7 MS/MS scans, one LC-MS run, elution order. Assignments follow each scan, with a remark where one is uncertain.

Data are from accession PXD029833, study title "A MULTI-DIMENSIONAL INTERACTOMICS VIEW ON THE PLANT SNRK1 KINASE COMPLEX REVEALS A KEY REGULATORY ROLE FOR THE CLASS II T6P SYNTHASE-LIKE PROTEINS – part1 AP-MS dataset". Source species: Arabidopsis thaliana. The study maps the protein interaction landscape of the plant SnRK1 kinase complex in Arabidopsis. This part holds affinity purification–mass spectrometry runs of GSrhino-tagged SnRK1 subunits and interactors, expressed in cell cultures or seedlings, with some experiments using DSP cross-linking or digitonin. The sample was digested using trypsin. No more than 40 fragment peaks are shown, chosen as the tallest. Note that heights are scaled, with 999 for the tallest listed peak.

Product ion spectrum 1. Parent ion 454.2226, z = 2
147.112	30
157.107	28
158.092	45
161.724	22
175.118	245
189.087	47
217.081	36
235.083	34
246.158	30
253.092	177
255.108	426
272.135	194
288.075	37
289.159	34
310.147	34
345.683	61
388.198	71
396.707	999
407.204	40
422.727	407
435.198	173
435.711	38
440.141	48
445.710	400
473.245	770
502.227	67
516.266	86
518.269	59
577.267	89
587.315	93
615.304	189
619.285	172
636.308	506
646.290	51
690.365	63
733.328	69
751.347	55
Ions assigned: 175.12 = y1; 289.16 = y2; 473.25 = y4; 636.31 = y5; 396.71 = y6++; 272.14 = b2; 435.20 = b3; 619.29 = b5; 310.15 = b5++; 733.33 = b6; 157.11 = y1-H2O; 158.09 = y1-NH3; 388.20 = y6-NH3++; 255.11 = b2-NH3; 407.20 = a3; 445.71 = prec-NH3++
Proposed peptide: DRYPSNR
Probability: 65%
Precursor neutral mass: 906.431 Da

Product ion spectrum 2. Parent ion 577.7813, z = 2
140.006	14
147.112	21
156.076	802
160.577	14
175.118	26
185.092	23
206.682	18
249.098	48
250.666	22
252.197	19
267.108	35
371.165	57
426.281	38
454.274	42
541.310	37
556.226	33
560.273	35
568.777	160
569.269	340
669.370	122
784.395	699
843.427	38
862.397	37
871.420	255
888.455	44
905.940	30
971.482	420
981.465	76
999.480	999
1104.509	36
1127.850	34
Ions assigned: 156.08 = y1; 371.17 = y3; 454.27 = b4; 541.31 = b5; 669.37 = b6; 784.40 = b7; 871.42 = b8; 999.48 = b9; 267.11 = y2-NH3; 981.47 = b9-H2O; 426.28 = a4; 843.43 = a8; 971.48 = a9; 568.78 = prec-H2O++; 569.27 = prec-NH3++; 185.09 = internal PS
Proposed peptide: RPSISQDSQH
Probability: 99%
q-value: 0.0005
Precursor neutral mass: 1153.548 Da

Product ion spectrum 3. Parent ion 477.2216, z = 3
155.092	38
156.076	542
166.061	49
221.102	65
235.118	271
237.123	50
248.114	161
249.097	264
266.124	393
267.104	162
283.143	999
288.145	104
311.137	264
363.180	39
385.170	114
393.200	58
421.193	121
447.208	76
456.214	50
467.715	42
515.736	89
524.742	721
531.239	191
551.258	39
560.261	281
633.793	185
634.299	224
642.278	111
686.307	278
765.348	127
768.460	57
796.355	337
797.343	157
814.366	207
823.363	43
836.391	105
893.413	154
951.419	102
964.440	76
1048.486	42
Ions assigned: none made
Proposed peptide: no reliable match
Precursor neutral mass: 1428.643 Da

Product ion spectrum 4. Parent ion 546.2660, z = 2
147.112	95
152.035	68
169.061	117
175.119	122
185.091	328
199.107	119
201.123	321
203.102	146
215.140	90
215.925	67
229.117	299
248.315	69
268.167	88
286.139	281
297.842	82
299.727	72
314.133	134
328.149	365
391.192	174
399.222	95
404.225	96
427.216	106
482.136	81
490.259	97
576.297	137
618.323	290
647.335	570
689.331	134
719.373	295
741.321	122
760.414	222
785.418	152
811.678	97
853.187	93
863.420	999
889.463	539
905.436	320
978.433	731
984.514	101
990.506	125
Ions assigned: 175.12 = y1; 391.19 = y3; 490.26 = y4; 618.32 = y5; 719.37 = y6; 863.42 = y8; 978.43 = y9; 229.12 = b2; 286.14 = b3; 201.12 = a2
Proposed peptide: LDGSTQVTDR
Probability: 90%
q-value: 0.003
Precursor neutral mass: 1090.517 Da

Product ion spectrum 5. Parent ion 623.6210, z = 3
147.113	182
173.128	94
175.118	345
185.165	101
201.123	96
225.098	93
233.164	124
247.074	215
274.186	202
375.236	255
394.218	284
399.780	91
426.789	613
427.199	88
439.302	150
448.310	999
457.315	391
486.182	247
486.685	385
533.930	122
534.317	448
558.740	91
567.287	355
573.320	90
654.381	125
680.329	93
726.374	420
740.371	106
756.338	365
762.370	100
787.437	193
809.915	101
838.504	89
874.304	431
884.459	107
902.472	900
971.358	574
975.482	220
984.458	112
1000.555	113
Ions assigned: none made
Proposed peptide: no reliable match
Precursor neutral mass: 1867.841 Da

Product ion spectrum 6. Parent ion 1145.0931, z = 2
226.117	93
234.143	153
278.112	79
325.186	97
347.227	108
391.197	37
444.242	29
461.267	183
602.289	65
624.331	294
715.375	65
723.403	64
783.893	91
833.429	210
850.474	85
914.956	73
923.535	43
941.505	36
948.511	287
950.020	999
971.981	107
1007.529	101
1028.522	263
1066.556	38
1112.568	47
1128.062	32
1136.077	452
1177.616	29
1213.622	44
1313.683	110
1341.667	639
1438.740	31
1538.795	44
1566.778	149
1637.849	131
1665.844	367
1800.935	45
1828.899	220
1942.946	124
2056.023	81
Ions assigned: none made
Proposed peptide: unassigned
Precursor neutral mass: 2288.172 Da

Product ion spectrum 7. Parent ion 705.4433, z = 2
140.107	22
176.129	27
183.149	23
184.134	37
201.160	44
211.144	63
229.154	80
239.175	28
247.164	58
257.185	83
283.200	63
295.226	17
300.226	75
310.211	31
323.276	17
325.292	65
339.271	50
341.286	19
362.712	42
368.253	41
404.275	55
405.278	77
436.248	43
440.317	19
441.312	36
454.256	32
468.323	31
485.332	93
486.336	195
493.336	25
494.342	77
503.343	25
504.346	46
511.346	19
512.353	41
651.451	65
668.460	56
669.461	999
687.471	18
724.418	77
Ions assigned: none made
Proposed peptide: no reliable match
Precursor neutral mass: 1408.872 Da